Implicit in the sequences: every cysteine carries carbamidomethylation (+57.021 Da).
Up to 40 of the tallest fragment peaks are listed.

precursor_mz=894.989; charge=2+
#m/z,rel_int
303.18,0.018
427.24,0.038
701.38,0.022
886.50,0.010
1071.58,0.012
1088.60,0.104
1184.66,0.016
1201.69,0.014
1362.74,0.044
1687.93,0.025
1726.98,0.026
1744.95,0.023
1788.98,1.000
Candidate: AAAGRPPVRPDLPAQATT, about even
Fragment annotation: 427.24 is b5 | 701.38 is y7 | 1071.58 is b11-NH3 | 1088.60 is b11 | 1184.66 is b12-NH3 | 1201.69 is b12 | 1362.74 is y13 | 1788.98 is precursor

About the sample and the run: Sampled organism(s): Streptomyces rimosus subsp. rimosus. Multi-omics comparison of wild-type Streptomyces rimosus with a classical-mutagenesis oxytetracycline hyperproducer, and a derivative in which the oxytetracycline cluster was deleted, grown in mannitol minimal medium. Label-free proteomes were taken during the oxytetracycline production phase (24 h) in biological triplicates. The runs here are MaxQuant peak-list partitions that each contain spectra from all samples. Sample details: material: cells. Proteolytic enzyme: trypsin. Acquisition instrument: Q Exactive HF. The software merged each recognised isotope cluster into one peak at charge 1.